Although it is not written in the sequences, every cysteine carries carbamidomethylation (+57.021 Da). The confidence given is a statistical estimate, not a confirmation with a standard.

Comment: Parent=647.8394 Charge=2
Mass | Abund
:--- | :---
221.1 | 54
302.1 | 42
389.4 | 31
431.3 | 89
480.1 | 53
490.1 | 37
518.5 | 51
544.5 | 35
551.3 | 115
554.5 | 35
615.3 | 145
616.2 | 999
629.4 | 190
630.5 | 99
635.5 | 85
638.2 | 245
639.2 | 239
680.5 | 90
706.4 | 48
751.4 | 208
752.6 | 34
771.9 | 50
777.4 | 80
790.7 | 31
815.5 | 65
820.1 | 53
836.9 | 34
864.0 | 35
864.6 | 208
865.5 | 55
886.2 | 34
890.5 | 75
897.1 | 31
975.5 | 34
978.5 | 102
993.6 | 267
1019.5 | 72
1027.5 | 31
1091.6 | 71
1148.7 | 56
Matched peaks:
mz,ion
302.1,b2+
431.3,b3+
544.5,b4+
551.3,y5+
615.3,b5+
680.5,y6+
751.4,y7+
815.5,b7+
864.6,y8+
865.5,y8+ isotope
975.5,y9-H2O+
978.5,b8+
993.6,y9+
1091.6,b9+
1148.7,b10+
Putative IDs:
- (+26)-M(ox)KEIAEAYLGK (confidence 70%)
- anything else (confidence 30%)
Precursor neutral mass: 1293.664 Da

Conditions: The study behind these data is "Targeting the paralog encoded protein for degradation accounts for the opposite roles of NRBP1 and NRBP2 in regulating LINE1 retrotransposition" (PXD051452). Material from Homo sapiens was analysed. The protein sample was treated with trypsin for digestion. Expect fragment mass errors of up to 0.5 m/z.